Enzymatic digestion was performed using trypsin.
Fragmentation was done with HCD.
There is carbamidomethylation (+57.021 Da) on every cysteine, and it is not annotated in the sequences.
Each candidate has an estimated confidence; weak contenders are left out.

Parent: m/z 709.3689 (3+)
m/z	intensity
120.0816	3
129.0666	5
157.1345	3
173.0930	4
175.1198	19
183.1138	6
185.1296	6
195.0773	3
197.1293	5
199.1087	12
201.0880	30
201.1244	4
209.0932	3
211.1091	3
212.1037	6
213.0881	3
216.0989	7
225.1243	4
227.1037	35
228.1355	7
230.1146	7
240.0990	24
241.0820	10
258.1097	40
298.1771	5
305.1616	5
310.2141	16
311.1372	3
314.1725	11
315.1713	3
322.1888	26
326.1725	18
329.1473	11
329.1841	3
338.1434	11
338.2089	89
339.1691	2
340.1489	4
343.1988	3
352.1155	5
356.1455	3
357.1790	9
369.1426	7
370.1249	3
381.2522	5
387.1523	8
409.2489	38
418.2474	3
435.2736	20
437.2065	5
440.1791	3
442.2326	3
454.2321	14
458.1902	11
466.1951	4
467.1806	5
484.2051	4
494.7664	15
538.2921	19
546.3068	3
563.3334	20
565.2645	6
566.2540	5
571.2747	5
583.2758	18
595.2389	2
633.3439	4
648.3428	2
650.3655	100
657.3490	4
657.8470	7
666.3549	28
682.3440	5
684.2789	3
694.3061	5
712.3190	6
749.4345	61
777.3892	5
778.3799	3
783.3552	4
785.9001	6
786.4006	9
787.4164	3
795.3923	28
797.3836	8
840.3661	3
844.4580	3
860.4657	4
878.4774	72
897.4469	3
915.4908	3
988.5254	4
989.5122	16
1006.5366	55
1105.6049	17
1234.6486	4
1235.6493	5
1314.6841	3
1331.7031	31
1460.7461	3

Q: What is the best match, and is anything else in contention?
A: [Gln->pyro-Glu]-QLLAEQEPEVQEVSQLFR
Conf.: 99%

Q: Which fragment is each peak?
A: 175.12 = y(1), 322.19 = y(2), 435.27 = y(3), 563.33 = y(4), 650.37 = y(5), 749.43 = y(6), 878.48 = y(7), 1006.54 = y(8), 1105.60 = y(9), 1234.65 = y(10), 1331.70 = y(11), 1460.75 = y(12), 225.12 = b(2), 338.21 = b(3), 409.25 = b(4), 538.29 = b(5), 666.35 = b(6), 795.39 = b(7), 305.16 = y(2)-17, 418.25 = y(3)-17, 546.31 = y(4)-17, 633.34 = y(5)-17, 860.47 = y(7)-18, 988.53 = y(8)-18, 989.51 = y(8)-17, 494.77 = y(8)-18^2+, 1314.68 = y(11)-17, 657.35 = y(11)-18^2+, 657.85 = y(11)-17^2+, 785.90 = y(13)-18^2+, 648.34 = b(6)-18, 777.39 = b(7)-18, 197.13 = a(2), 310.21 = a(3), 381.25 = a(4), 157.13 = internal LA-28, 173.09 = internal AE-28, 185.13 = internal LA, 199.11 = internal EP-28, 201.09 = internal AE, 209.09 = internal EP-18, 216.10 = internal SQ, 227.10 = internal EP, 228.14 = internal VQ, 230.11 = internal EQ-28, 240.10 = internal EQ-18, 258.11 = internal EQ, 311.14 = internal AEQ-18, 314.17 = internal LAE, 326.17 = internal PEV, 329.15 = internal AEQ, 329.18 = internal SQL, 339.17 = internal EVQ-18, 356.15 = internal EPE, 357.18 = internal EVQ, 369.14 = internal EQE-18, 387.15 = internal EQE, 442.23 = internal LAEQ, 454.23 = internal PEVQ, 458.19 = internal AEQE, 484.21 = internal EQEP, 583.28 = internal PEVQE, 682.34 = internal PEVQEV, 120.08 = imm F, 786.40 = y(13)-18^2+ 13C, 1235.65 = y(10) 13C

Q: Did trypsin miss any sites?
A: Zero.

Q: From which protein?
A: Protein RD3 (RD3, Q7Z3Z2), residues 102 to 119.

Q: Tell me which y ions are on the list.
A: y1, y2, y3, y4, y5, y6, y7, y8, y9, y10, y11 and y12.